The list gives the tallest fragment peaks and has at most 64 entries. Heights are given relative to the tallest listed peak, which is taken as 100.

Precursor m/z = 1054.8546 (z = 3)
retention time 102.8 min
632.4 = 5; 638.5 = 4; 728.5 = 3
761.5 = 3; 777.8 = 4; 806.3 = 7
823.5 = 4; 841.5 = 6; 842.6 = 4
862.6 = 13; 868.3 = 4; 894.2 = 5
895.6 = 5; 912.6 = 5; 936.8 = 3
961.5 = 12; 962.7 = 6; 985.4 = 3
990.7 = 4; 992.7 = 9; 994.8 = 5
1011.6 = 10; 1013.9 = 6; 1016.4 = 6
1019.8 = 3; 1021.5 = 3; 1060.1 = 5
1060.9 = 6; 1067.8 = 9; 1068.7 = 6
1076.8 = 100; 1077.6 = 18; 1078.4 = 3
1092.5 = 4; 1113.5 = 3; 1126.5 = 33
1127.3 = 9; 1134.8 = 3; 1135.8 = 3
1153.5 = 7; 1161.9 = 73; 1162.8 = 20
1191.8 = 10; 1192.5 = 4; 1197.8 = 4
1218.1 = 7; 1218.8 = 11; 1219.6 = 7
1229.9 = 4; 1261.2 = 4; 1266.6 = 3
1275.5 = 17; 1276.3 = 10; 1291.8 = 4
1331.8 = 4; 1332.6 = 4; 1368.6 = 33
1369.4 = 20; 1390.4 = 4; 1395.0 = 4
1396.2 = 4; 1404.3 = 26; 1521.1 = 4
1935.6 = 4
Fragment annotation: 632.4 -> y6, 761.5 -> y7 +E, 961.5 -> y9 +VT, 1197.8 -> y11 +HV, 992.7 -> y19(2+), 1076.8 -> y21(2+) +PA, 1126.5 -> y22(2+) +V, 1161.9 -> y23(2+) +A, 1218.1 -> y24(2+) +L, 1275.5 -> y25(2+) +N, 1368.6 -> y27(2+) +GE, 728.5 -> b8, 841.5 -> b9 +L, 912.6 -> b10 +A, 1011.6 -> b11 +V, 1067.8 -> y21-H2O(2+), 823.5 -> b9-H2O, 895.6 -> b10-NH3, 862.6 -> y17(2+) or y8, 842.6 -> b9+i
Rank 1: VSGIAGENLAVPAMELGGNNAHVVTEGADVDR, 0.90
Modifications: none
Theoretical neutral mass: 3161.5411 Da
Precursor mass error: +0.3 ppm
Matched intensity: 56%

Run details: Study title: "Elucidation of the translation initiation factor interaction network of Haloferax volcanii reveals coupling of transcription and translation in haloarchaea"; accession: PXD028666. Source species: Haloferax volcanii. The study maps the protein-protein interaction network of archaeal translation initiation factors and RNA polymerase subunits in Haloferax volcanii. N-terminally His6-tagged baits were overproduced in deletion or wild-type strains, affinity isolated under high salt, and co-isolated proteins identified by LC-MS/MS, with DHFR-overproducing and empty-vector strains as negative controls, in three biological replicates. Protein cleavage by trypsin. Fragmentation by CID; spectra measured on LTQ Orbitrap Velos. Expect fragment mass errors of up to 0.5 m/z.